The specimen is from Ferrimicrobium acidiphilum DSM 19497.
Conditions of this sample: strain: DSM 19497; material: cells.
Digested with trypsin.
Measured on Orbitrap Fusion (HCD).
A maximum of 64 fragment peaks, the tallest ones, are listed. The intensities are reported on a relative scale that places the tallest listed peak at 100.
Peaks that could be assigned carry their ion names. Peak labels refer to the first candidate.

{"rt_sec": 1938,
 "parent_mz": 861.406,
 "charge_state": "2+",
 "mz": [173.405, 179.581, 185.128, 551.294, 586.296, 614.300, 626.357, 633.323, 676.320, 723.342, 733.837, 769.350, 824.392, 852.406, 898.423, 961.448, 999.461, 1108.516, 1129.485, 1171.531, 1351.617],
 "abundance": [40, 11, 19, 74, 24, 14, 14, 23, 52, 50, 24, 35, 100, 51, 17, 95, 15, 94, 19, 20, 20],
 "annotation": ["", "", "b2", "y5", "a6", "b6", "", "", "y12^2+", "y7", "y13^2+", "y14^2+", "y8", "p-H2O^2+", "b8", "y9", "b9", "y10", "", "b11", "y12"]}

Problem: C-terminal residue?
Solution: It is arginine (R).

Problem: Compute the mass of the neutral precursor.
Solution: Result 1720.797 Da; calc: (m/z − 1.00728) × 2.

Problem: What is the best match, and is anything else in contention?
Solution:
1) ALAN[+0.9840]GWFHTGDGGVYR (high, 99%)

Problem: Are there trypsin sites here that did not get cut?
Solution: None present.

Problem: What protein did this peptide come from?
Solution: Long-chain-fatty-acid--CoA ligase (FEAC_01680, A0A0D8FYC7), residues 381 to 396.

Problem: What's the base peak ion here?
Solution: The annotation at m/z 824.392 is y8, which stands for the last 8 residues (TGDGGVYR), charge 1+.